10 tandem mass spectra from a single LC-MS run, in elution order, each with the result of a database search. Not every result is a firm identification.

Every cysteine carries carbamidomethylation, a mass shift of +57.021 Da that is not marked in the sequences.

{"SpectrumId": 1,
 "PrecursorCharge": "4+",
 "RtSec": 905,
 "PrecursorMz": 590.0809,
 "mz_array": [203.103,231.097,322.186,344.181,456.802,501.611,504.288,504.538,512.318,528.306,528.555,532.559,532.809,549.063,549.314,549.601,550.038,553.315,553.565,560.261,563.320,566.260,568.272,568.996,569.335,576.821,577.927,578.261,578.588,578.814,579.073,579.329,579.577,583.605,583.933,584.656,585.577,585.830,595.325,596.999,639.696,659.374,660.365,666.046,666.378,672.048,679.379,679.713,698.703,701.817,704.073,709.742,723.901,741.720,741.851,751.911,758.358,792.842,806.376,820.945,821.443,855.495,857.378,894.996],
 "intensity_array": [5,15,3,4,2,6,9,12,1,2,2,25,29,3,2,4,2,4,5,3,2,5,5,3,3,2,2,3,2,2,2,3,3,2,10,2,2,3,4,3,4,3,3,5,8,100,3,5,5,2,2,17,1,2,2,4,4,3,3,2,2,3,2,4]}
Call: TEIPKTGKGQKASRPVNKDRF [high]
Cleavages seen: 9 of 20
Annotation: 203.103 a2 | 231.097 b2 | 322.186 y2 | 344.181 b3 | 501.611 y13³⁺ | 504.288 y18⁴⁺ | 504.538 y18⁴⁺ M+1 | 512.318 int(PKTGK) | 532.559 y19⁴⁺ | 532.809 y19⁴⁺ M+1 | 563.320 y15³⁺ | 569.335 b5 | 585.577 prec-H2O⁴⁺ | 585.830 prec-NH3⁴⁺ | 595.325 y10²⁺ | 596.999 y16³⁺ | 639.696 y17³⁺ | 659.374 y11²⁺ | 672.048 y18³⁺ | 679.379 b19³⁺ | 679.713 b19³⁺ M+1 | 709.742 y19³⁺ | 751.911 y13²⁺ | 855.495 b8 | 894.996 y16²⁺

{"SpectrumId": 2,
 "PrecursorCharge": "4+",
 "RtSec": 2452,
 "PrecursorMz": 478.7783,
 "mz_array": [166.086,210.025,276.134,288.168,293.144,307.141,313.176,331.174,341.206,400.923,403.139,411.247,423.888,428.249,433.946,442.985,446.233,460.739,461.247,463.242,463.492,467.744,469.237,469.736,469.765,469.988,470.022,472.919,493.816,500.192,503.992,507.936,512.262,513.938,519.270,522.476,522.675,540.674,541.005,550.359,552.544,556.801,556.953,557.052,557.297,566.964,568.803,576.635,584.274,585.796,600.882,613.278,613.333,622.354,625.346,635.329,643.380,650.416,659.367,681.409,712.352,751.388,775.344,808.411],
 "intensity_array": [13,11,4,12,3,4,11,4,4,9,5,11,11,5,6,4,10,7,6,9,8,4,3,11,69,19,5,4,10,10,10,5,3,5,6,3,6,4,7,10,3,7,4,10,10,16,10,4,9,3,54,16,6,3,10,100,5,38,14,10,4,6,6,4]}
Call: CNQPLVTIAKGKKLRW [high]
Cleavages seen: 6 of 15
Annotation: 400.923 y10³⁺ | 403.139 b3 | 433.946 y11³⁺ | 493.816 y8²⁺ | 500.192 b4 | 503.992 y13³⁺ | 550.359 y9²⁺ | 600.882 y10²⁺ | 613.278 b5 | 650.416 y11²⁺

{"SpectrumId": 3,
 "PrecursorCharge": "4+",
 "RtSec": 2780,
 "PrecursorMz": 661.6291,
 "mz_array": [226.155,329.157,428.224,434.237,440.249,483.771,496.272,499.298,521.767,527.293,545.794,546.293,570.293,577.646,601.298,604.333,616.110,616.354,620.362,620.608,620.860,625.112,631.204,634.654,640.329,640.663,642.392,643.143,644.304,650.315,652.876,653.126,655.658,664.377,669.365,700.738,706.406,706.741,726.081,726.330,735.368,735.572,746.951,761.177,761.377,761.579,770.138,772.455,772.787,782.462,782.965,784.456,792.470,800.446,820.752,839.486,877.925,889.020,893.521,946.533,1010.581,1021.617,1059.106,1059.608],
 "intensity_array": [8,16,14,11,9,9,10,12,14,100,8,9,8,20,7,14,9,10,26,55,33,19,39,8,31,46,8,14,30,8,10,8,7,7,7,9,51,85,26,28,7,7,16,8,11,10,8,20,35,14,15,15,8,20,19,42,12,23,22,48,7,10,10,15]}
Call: RGDVVPKDVNASVATIKTKRTIQF [very high]
Cleavages seen: 14 of 23
Annotation: 329.157 b3 | 428.224 b4 | 434.237 b8²⁺ | 440.249 int(VPKD) | 483.771 b9²⁺ | 499.298 a5 | 527.293 b5 | 664.377 y5 | 669.365 b13²⁺ | 706.406 y19³⁺ | 706.741 y19³⁺ M+1 | 746.951 y13²⁺ | 772.455 y21³⁺ | 772.787 y21³⁺ M+1 | 782.462 y14²⁺ | 782.965 y14²⁺ M+1 | 792.470 y6 | 839.486 y15²⁺ | 889.020 y16²⁺ | 893.521 y7 | 946.533 y17²⁺ | 1010.581 y18²⁺ | 1021.617 y8 | 1059.106 y19²⁺ | 1059.608 b20-H2O²⁺

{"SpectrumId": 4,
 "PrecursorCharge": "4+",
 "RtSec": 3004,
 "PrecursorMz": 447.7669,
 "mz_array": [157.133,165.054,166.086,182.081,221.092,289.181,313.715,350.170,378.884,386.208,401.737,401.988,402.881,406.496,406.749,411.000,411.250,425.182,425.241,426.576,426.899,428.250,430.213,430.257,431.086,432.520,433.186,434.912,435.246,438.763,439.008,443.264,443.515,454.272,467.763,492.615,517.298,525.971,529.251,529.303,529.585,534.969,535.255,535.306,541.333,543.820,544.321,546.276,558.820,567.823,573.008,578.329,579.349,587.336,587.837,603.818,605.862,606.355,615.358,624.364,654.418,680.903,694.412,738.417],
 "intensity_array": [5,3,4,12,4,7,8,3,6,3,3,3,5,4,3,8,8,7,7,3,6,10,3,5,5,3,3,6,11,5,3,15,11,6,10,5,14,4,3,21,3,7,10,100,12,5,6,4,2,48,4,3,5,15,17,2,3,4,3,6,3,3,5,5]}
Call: ALKDILTVKNDRRVF [very high]
Cleavages seen: 10 of 14
Annotation: 157.133 a2 | 166.086 y1 | 289.181 y4²⁺ | 378.884 y9³⁺ | 401.737 y13⁴⁺ | 401.988 y13⁴⁺ M+1 | 428.250 b4 | 443.264 prec-H2O⁴⁺ | 443.515 prec-NH3⁴⁺ | 454.272 y11³⁺ | 467.763 y7²⁺ | 492.615 y12³⁺ | 517.298 y8²⁺ | 541.333 b5 | 558.820 y9-H2O²⁺ | 567.823 y9²⁺ | 573.008 y14³⁺ | 606.355 b11²⁺ | 615.358 y10-H2O²⁺ | 624.364 y10²⁺ | 654.418 b6 | 680.903 y11²⁺ | 738.417 y12²⁺

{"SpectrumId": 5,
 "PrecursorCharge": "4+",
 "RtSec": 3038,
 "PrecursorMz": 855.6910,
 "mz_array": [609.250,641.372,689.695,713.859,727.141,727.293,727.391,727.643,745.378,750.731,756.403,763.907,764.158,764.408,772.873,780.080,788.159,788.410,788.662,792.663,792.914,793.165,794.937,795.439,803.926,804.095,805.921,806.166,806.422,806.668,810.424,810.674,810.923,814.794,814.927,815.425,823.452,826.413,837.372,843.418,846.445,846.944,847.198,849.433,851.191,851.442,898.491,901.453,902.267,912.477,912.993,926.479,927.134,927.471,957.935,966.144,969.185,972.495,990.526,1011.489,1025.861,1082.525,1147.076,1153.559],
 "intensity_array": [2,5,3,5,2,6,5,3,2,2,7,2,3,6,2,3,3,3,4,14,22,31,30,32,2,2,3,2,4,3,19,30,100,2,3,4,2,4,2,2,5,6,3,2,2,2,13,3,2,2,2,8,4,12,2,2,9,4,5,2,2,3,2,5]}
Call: KIQRDMAERGHSLESIKSSIAARKPDFDAY [high]
Cleavages seen: 11 of 29
Annotation: 641.372 b5 | 689.695 b18³⁺ | 727.293 y6 | 756.403 b20³⁺ | 780.080 b21³⁺ | 826.413 b14²⁺ | 837.372 y7-H2O | 851.191 prec-H2O⁴⁺ | 851.442 prec-NH3⁴⁺ | 898.491 b24³⁺ | 926.479 b16²⁺ | 927.134 y25³⁺ | 927.471 y25³⁺ M+1 | 969.185 b26³⁺ | 972.495 b8 | 990.526 b17²⁺ | 1011.489 y8 | 1082.525 y9 | 1153.559 y10

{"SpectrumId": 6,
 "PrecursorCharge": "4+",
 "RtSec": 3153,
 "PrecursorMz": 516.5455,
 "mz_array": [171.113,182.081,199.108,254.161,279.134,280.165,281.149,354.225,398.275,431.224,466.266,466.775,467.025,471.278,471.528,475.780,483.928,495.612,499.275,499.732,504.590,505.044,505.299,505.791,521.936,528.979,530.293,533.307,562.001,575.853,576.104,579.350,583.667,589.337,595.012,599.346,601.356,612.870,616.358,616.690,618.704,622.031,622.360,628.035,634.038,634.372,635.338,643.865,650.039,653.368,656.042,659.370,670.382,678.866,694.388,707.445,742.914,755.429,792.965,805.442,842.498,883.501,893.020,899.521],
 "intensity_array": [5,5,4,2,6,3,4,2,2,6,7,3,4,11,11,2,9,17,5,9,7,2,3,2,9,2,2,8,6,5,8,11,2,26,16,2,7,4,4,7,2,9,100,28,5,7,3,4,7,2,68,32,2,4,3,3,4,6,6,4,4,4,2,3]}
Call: PTVGVNRDKLFEKLGKVY [very high]
Cleavages seen: 10 of 17
Annotation: 171.113 a2 | 182.081 y1 | 199.108 b2 | 280.165 b3-H2O | 281.149 y2 | 354.225 y6²⁺ | 398.275 int(LGKV) | 466.266 y4 | 467.025 y16⁴⁺ | 495.612 b13³⁺ | 533.307 b14³⁺ | 579.350 y5 | 589.337 y15³⁺ | 595.012 b16³⁺ | 612.870 y10²⁺ | 622.360 y16³⁺ | 628.035 b17³⁺ | 656.042 y17³⁺ | 670.382 y11²⁺ | 678.866 b12²⁺ | 707.445 y6 | 742.914 b13²⁺ | 883.501 y15²⁺

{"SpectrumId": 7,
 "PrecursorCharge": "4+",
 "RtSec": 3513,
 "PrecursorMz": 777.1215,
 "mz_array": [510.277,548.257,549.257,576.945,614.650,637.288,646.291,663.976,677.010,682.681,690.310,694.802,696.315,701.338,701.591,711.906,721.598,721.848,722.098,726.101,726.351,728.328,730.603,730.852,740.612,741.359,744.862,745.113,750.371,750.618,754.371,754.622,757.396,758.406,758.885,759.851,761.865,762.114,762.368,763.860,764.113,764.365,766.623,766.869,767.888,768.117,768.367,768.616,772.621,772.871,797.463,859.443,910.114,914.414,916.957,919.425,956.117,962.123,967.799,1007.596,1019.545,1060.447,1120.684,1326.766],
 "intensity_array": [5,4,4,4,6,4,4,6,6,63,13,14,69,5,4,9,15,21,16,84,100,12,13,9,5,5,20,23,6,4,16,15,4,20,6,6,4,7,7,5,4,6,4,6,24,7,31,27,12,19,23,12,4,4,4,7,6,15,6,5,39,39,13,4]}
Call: EACTQARNEGRDLAREGGDVIRSACKW [low]
Annotation: 510.277 y8²⁺ | 576.945 b15³⁺ | 637.288 b11²⁺ | 682.681 y18³⁺ | 694.802 b12²⁺ | 696.315 b19³⁺ | 744.862 y26⁴⁺ | 745.113 y26⁴⁺ M+1 | 772.621 prec-H2O⁴⁺ | 772.871 prec-NH3⁴⁺ | 859.443 y15²⁺ | 916.957 y16²⁺ | 967.799 b26³⁺ | 1019.545 y8 | 1060.447 b9

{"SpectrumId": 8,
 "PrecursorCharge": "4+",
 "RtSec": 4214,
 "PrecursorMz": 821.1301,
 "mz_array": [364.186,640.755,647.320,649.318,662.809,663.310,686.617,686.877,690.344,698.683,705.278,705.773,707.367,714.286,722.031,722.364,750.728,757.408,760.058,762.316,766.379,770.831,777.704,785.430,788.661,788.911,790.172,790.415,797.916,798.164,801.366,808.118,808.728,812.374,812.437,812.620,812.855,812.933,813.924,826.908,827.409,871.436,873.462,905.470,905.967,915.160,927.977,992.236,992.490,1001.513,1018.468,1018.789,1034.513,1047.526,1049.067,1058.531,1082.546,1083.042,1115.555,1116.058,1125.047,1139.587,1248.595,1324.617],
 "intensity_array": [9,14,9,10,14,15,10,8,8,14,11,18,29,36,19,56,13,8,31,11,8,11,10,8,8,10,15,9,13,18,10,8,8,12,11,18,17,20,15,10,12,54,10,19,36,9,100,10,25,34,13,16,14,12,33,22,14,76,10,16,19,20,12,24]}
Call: IRDCSAM(ox)DSNNFLDNVGVGEREGRLACPL [high]
Cleavages seen: 8 of 28
Annotation: 640.755 b11²⁺ | 705.278 b12-H2O²⁺ | 705.773 b12-NH3²⁺ | 707.367 y13²⁺ | 714.286 b12²⁺ | 762.316 b13-NH3²⁺ | 770.831 b13²⁺ | 813.924 y15²⁺ | 871.436 y16²⁺ | 927.977 y17²⁺ | 1001.513 y18²⁺ | 1018.468 b27³⁺ | 1058.531 y19²⁺ | 1115.555 y20²⁺ | 1116.058 y20²⁺ M+1

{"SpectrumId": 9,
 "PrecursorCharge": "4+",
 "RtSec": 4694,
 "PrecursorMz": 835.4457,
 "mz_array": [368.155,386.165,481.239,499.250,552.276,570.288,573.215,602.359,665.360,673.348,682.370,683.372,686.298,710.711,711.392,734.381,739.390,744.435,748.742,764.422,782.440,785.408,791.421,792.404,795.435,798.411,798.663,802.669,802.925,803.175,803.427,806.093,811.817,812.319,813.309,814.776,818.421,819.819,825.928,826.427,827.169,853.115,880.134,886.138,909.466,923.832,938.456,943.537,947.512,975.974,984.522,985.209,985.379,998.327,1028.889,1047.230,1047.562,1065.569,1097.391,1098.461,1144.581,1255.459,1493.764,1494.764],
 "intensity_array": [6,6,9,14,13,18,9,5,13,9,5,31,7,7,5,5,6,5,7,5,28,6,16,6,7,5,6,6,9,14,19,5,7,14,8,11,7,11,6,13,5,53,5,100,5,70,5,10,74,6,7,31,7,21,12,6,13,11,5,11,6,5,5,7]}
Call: AGAGELALVDAQISASDSAAGKAAAAKGAAAAARTAAL [high]
Cleavages seen: 13 of 37
Annotation: 368.155 b5-H2O | 386.165 b5 | 481.239 b6-H2O | 499.250 b6 | 552.276 b7-H2O | 570.288 b7 | 602.359 y6 | 665.360 b8-H2O | 683.372 b8 | 710.711 y25³⁺ | 744.435 y8 | 764.422 b9-H2O | 782.440 b9 | 803.427 y36⁴⁺ | 814.776 y28³⁺ | 818.421 b28³⁺ | 853.115 y29³⁺ | 886.138 y30³⁺ | 923.832 y31³⁺ | 943.537 y11 | 947.512 y32³⁺ | 985.209 y33³⁺ | 1047.230 y35³⁺ | 1047.562 y35³⁺ M+1 | 1065.569 y25²⁺

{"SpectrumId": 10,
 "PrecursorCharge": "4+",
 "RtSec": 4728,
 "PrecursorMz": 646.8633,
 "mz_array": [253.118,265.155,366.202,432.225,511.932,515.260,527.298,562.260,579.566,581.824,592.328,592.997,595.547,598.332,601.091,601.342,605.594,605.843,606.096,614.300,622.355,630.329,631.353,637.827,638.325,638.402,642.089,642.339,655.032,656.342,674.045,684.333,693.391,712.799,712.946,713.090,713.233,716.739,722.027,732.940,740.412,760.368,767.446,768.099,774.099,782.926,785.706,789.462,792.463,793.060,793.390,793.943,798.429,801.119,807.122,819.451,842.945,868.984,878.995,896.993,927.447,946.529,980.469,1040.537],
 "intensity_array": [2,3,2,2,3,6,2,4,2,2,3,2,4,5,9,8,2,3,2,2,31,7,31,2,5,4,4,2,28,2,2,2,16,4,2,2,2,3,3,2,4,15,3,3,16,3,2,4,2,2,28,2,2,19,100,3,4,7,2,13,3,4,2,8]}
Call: DAAIDPKVAAVKVQGLSEVAGKATVF [high]
Cleavages seen: 8 of 25
Annotation: 265.155 y2 | 366.202 y3 | 581.824 b12-NH3²⁺ | 598.332 b18³⁺ | 622.355 y6 | 631.353 b19³⁺ | 655.032 b20³⁺ | 674.045 b21³⁺ | 693.391 y7 | 716.739 b22³⁺ | 740.412 b23³⁺ | 774.099 b24³⁺ | 792.463 y8 | 807.122 b25³⁺ | 878.995 y18-H2O²⁺ | 896.993 b18²⁺ | 946.529 b19²⁺

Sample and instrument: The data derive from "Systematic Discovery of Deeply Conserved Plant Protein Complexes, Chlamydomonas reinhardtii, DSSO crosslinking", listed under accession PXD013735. Sample source (organism): Chlamydomonas reinhardtii. The sample: run type: fraction series; strain: UTEX 90; material: whole-cell native extract; treatment: DSSO crosslinking (0.5 mM, 1 hour); extract: size exclusion chromatography fraction of native extract; fraction: SEC fraction 19. Digestion enzyme: chymotrypsin. MS/MS on Orbitrap Fusion Lumos, fragmentation by CID.